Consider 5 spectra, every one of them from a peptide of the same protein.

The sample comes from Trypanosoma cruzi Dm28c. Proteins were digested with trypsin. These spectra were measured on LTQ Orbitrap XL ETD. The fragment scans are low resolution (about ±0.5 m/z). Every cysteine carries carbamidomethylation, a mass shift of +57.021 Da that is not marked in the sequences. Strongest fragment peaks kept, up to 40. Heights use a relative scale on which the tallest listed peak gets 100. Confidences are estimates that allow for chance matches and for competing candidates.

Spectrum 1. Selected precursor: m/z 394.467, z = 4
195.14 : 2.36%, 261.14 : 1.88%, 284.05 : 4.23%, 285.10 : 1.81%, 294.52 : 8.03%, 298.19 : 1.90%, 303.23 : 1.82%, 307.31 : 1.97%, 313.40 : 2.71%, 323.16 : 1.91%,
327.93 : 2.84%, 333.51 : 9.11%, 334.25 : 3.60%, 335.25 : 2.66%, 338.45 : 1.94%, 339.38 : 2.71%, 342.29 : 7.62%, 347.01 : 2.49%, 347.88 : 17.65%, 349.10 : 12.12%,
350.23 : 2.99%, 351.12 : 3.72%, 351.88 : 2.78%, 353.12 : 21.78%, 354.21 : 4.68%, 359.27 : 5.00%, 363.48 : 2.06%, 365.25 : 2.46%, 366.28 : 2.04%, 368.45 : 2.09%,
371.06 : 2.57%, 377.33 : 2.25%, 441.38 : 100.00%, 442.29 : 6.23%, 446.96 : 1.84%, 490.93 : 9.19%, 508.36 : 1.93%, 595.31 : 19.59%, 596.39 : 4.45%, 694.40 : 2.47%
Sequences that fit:
#1 VHMNLVVVGHVDAGK 0.99
Assignments: {"y9 3+": 294.52, "y7-H2O 2+ or y7-NH3 2+": 333.51, "y7 2+": 342.29, "b6 2+": 347.88, "y9 2+": 441.38, "y10 2+": 490.93, "b5": 595.31, "b5 M+1": 596.39, "b6": 694.40}

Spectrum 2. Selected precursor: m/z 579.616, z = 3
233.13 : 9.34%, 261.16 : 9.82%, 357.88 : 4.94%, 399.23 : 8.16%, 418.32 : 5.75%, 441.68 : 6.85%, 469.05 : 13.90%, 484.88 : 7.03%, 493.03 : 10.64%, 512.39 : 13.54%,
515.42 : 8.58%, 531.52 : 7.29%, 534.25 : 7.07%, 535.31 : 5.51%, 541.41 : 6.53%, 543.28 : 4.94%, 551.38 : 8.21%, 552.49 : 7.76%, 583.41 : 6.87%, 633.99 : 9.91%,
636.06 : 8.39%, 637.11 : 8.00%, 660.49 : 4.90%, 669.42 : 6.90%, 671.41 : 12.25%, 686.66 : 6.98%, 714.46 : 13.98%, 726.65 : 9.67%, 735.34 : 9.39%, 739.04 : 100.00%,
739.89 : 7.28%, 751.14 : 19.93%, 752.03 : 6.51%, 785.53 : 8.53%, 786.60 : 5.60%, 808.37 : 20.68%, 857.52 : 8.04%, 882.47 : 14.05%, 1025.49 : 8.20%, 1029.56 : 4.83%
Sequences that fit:
#1 FIPISGWQGDNM(ox)IDK 0.99
Assignments: {"a2": 233.13, "b2": 261.16, "y8 2+": 469.05, "b9-H2O 2+": 484.88, "b10 2+": 551.38, "y11 2+": 633.99, "y5": 636.06, "y13 2+": 739.04, "y6": 751.14, "y6 M+1": 752.03, "y7": 808.37}

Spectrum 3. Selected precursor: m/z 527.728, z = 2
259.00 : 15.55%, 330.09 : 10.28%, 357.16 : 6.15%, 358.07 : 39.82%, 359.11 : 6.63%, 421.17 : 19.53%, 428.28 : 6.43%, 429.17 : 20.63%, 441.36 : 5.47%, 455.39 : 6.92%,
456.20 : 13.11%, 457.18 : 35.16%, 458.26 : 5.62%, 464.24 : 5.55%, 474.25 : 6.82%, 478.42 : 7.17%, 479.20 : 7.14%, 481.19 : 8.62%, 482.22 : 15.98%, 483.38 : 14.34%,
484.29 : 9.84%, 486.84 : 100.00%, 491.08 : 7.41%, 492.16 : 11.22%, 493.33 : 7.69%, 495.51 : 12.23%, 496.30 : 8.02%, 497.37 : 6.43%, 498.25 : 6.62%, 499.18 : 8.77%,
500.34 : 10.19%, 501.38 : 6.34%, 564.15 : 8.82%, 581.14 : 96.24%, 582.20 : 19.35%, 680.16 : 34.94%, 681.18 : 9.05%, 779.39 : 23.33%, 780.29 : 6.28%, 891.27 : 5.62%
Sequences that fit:
#1 QM(ox)VVCCNK 0.99
Assignments: {"b2-NH3": 259.00, "b3-H2O": 357.16, "b3-NH3": 358.07, "b3-NH3 M+1": 359.11, "y3": 421.17, "b4-H2O": 456.20, "b4-NH3": 457.18, "b4-NH3 M+1": 458.26, "b4": 474.25, "y4-NH3": 564.15, "y4": 581.14, "y4 M+1": 582.20, "y5": 680.16, "y5 M+1": 681.18, "y6": 779.39, "y6 M+1": 780.29, "b7-NH3": 891.27}

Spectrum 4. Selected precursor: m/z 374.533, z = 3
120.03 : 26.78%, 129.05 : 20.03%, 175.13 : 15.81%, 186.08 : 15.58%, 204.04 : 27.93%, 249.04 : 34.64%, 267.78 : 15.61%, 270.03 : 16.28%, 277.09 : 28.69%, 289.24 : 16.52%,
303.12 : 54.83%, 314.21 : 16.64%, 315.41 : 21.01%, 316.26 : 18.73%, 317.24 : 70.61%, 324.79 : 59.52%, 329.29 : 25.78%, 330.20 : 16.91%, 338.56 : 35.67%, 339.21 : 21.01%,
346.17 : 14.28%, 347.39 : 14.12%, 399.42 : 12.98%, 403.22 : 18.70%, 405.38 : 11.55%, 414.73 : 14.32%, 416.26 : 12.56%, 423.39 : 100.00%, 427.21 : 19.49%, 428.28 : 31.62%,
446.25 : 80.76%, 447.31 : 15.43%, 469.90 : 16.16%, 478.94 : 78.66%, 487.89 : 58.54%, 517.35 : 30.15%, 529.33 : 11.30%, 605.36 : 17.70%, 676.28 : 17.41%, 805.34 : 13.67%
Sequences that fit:
#1 FEKEAAEIGK 0.99
Assignments: {"Imm-F": 120.03, "y1-H2O": 129.05, "y2-H2O": 186.08, "y2": 204.04, "a2": 249.04, "b4 2+": 267.78, "b2": 277.09, "b5 2+": 303.12, "y3": 317.24, "b6 2+": 338.56, "b7 2+": 403.22, "y8 2+": 423.39, "y4-H2O": 428.28, "y4": 446.25, "y4 M+1": 447.31, "y9 2+": 487.89, "y5": 517.35, "b5": 605.36, "b6": 676.28, "b7": 805.34}

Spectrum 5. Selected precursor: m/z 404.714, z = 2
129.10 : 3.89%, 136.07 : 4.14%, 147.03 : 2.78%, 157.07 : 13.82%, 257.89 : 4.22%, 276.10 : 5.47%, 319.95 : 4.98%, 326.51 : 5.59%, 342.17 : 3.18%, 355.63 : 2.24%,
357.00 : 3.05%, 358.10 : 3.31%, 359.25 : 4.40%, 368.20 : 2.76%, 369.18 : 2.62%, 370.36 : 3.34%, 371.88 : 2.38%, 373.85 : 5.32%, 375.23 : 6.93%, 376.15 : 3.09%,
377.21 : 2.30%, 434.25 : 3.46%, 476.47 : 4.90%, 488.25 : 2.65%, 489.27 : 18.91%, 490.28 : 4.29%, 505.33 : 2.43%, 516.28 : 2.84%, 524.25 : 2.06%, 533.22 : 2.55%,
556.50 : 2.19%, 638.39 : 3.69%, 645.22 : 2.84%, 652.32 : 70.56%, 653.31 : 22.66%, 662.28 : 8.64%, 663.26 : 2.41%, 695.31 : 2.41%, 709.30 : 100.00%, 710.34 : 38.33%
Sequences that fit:
#1 VGYNVEK 0.99
Assignments: {"Imm-Y": 136.07, "y1": 147.03, "b2": 157.07, "y2": 276.10, "y3": 375.23, "b4": 434.25, "y4": 489.27, "y4 M+1": 490.28, "b5-NH3": 516.28, "b5": 533.22, "b6-NH3": 645.22, "y5": 652.32, "y5 M+1": 653.31, "b6": 662.28, "b6 M+1": 663.26, "y6": 709.30, "y6 M+1": 710.34}

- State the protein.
  Elongation factor 1-alpha (Ef-1-alpha) (TCDM_04654, V5DGZ5).

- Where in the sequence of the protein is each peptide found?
  VHMNLVVVGHVDAGK (6-20), FEKEAAEIGK (42-51), QMVVCCNK (147-154), VGYNVEK (181-187), FIPISGWQGDNMIDK (190-204).

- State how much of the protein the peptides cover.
  Residue count: 55 covered of 716 total (8%).